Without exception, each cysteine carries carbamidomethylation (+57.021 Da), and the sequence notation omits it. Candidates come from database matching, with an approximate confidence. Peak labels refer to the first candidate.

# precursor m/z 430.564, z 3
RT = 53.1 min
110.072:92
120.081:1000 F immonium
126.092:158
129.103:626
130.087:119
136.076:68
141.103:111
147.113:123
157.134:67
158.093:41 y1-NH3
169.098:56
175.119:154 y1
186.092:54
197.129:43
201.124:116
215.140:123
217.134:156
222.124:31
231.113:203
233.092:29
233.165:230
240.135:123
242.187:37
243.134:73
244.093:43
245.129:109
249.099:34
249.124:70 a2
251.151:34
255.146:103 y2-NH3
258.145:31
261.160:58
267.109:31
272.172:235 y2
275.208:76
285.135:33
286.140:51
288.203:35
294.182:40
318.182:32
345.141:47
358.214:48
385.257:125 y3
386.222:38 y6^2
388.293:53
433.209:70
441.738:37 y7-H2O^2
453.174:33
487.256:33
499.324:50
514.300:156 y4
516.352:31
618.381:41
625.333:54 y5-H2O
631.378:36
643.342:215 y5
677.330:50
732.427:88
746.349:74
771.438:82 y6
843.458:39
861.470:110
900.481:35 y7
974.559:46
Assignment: EFLEKEELPR
Est. probability: 0.99
Modifications: none; Backbone bonds with an ion: 7 of 9; Protein: Sorting nexin-1 (Snx1, Q9WV80); Residues: 263-272; Taxon: Mus musculus; Measured neutral mass: 1288.670 Da
Another precursor seems to contribute: APFLETDQLKK (3+, m/z 430.58): 147.113 (y1) | 169.098 (b2) | 275.208 (y2) | 388.293 (y3) | 516.352 (y4) | 631.378 (y5) | 732.427 (y6) | 861.470 (y7) | 974.559 (y8)

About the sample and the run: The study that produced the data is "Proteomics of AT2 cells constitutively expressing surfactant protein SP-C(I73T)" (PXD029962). The sample was obtained from Mus musculus. Sample conditions: strain: C57BL/6J; material: isolated lung alveolar type 2 cells; genotype: Sftpc I73T knock-in with Emc3 deletion in AT2 cells (I73T/CreERT;Emc3 flox/flox). The digesting enzyme was trypsin. MS/MS on Q Exactive HF, fragmentation by HCD.